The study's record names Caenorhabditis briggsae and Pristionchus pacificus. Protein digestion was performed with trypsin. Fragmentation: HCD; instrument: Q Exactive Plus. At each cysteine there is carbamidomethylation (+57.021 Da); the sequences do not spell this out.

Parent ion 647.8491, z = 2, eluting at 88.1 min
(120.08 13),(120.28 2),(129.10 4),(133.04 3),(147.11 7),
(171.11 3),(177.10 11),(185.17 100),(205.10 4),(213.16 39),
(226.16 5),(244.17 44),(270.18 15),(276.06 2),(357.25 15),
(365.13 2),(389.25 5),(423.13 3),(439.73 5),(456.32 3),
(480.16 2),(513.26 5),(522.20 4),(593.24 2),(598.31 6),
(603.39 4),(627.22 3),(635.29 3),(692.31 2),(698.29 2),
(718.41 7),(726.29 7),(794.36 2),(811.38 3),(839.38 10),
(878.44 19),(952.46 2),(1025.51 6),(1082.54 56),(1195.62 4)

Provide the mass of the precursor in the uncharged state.
The m/z less the proton mass (1.00728), all multiplied by 2, is 1293.684 Da.

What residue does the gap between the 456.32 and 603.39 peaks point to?
Measured gap 147.07 versus residue mass 147.07: a match to phenylalanine (F).

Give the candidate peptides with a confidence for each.
VLGFCDFVLPK (99%)

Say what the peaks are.
120.08 [Imm-F], 129.10 [y1-18], 133.04 [Imm-C(cam)], 147.11 [y1], 171.11 [internal LG], 177.10 [internal GF-28], 185.17 [a2], 205.10 [internal GF], 213.16 [b2], 226.16 [y2-18], 244.17 [y2], 270.18 [b3], 276.06 [internal CD], 357.25 [y3], 365.13 [internal GFC], 423.13 [internal FCD], 439.73 [y7^2+], 456.32 [y4], 480.16 [internal GFCD], 513.26 [y8^2+], 522.20 [internal CDFV], 598.31 [y10^2+], 603.39 [y5], 692.31 [b6], 718.41 [y6], 811.38 [a7], 839.38 [b7], 878.44 [y7], 1025.51 [y8], 1082.54 [y9], 1195.62 [y10]

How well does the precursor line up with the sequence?
Calculation gives m/z 647.8468, hence an error of +3.5 ppm.